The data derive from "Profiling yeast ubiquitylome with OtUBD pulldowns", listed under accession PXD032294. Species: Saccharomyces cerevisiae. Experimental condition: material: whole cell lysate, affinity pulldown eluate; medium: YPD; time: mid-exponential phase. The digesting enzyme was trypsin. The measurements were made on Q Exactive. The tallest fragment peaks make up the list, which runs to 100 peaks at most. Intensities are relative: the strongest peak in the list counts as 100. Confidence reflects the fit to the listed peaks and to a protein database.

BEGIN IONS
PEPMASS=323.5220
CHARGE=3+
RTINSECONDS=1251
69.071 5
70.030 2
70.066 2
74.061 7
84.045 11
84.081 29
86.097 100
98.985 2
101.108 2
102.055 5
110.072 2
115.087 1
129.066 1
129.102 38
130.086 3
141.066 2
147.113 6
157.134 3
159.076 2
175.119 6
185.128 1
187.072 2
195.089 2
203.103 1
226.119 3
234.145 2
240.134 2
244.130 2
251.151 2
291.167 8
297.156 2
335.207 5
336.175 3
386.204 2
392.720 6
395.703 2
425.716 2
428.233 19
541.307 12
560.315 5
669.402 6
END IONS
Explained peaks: {"y1": 147.113, "y1^2+": 74.061, "y2": 234.145, "y3": 291.167, "y4": 428.233, "y5": 541.307, "y6": 669.402, "y6^2+": 335.207, "y7^2+": 392.720, "b2": 185.128, "y1-H2O": 129.102, "y1-NH3": 130.086, "a2": 157.134, "int(AD-CO)": 159.076, "int(AD)": 187.072, "int(HG)": 195.089, "int(DK)": 244.130, "int(IH)": 251.151, "immonium K-NH3": 84.081, "immonium L/I": 86.097, "immonium K": 101.108, "immonium H": 110.072}
Putative peptide: IADKIHGSK (almost certain, 99%)
Chemical formula: C42H73N13O13 | Calculated monoisotopic mass: 967.5451 Da | Matched intensity: 81% | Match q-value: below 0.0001 | Protein match: Bud site selection protein 4 (BUD4, P47136) | Residues: 1243-1251